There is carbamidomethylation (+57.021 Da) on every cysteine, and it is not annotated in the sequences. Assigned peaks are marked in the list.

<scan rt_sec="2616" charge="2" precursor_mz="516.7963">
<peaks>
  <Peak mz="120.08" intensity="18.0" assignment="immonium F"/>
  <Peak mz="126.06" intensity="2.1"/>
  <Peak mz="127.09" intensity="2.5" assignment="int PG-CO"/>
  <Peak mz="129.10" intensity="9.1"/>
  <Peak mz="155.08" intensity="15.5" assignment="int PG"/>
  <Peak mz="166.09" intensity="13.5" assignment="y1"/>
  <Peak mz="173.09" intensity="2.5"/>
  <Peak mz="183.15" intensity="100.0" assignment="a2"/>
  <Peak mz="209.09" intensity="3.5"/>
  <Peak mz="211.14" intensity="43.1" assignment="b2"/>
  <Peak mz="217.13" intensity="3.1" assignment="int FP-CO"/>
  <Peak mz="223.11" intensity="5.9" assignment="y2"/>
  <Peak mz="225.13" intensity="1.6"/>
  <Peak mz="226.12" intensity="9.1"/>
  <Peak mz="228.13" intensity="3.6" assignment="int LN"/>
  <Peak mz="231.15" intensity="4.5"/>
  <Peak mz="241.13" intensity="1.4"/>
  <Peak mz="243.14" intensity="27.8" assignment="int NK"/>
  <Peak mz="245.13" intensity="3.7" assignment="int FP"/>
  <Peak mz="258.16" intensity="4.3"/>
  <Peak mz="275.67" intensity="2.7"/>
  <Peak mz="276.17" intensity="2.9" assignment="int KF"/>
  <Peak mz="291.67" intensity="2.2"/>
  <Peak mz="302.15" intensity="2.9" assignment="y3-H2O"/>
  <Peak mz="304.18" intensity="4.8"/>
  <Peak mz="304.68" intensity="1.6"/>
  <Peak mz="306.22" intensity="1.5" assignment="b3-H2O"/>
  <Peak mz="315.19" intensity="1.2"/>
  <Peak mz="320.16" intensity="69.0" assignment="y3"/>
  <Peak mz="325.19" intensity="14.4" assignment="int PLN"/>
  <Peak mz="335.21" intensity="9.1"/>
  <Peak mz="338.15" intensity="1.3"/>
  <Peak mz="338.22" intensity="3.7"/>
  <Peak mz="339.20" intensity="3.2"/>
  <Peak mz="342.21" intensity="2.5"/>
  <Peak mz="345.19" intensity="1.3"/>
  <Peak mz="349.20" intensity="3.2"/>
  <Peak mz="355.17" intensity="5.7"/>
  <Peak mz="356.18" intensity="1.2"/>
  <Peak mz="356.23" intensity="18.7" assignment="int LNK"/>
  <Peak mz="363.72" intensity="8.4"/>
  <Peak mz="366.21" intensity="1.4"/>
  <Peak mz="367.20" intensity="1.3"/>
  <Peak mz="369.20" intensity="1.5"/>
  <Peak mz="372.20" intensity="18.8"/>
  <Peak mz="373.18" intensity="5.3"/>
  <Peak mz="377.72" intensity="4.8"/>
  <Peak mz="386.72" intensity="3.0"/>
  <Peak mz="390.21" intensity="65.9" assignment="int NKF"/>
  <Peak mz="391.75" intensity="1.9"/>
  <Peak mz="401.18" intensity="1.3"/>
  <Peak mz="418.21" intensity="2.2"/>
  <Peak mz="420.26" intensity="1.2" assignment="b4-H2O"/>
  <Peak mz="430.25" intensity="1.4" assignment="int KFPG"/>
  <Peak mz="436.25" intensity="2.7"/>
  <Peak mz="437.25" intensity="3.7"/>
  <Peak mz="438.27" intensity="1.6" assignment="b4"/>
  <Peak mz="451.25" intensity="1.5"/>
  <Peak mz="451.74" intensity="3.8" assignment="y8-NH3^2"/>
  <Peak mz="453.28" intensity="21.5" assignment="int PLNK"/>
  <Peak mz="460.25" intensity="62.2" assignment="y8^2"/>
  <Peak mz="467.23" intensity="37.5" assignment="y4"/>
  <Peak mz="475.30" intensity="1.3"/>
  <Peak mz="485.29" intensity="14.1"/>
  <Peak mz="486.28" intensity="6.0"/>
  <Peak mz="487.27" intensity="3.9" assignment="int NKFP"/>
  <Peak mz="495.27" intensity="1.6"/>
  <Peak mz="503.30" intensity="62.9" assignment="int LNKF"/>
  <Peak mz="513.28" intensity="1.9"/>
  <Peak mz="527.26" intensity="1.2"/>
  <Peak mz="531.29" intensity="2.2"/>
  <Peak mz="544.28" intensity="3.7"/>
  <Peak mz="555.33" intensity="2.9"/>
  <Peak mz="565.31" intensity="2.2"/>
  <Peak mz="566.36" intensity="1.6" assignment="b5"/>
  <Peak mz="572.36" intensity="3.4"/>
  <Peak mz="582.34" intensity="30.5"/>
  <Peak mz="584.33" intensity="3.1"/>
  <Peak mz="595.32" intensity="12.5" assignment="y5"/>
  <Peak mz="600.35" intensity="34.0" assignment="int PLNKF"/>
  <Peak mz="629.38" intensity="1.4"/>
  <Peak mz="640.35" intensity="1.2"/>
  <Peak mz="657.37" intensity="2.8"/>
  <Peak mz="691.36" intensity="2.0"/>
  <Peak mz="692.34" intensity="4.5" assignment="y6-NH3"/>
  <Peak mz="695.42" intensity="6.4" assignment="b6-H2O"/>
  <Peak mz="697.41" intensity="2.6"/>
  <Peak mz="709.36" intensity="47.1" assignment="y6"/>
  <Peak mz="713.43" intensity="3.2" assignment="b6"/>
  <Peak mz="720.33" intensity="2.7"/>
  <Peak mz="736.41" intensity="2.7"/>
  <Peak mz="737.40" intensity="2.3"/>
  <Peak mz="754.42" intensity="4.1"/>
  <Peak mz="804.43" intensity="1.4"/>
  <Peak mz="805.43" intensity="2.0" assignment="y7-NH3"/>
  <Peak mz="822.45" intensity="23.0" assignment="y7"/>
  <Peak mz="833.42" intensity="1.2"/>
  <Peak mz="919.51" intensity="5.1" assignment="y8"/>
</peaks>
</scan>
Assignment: IPLNKFPGF, probability 99%
Bond coverage: 8 of 8
From protein: Sorting nexin-9 (SNX9, Q9Y5X1)
Protein positions: 203-211
Measured neutral mass: 1031.578 Da
Order taken from the database: none

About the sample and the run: The sample derives from Homo sapiens. Peptides were fragmented with HCD.